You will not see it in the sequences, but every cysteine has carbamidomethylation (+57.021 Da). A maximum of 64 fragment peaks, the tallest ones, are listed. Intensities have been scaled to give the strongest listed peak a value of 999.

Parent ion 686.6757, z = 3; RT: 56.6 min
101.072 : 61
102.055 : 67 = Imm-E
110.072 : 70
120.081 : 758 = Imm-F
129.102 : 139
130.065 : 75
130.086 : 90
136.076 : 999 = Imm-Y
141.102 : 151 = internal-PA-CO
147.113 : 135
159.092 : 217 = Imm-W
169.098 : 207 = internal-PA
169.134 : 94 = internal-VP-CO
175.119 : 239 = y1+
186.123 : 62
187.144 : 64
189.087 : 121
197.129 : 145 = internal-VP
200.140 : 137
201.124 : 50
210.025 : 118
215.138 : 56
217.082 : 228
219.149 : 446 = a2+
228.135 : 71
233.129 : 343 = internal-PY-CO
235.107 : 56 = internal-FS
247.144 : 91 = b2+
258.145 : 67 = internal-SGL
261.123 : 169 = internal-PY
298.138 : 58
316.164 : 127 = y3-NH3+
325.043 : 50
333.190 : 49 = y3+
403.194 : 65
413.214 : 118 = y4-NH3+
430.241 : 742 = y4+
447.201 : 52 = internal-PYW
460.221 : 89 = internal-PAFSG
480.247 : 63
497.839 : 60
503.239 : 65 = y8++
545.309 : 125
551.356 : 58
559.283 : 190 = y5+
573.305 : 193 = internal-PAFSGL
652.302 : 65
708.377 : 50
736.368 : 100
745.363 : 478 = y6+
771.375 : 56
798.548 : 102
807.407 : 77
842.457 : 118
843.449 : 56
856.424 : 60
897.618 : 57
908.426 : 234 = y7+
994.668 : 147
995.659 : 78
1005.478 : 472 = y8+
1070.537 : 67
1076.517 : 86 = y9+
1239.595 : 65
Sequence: FVPAFSGLYAPYWEPSAR
Match confidence: very high
Mods: none | Error: +0.3 ppm | Intensity explained: 69% | Bonds covered: 9 of 17

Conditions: The biological source of the sample is Homo sapiens. Fragmentation technique: HCD.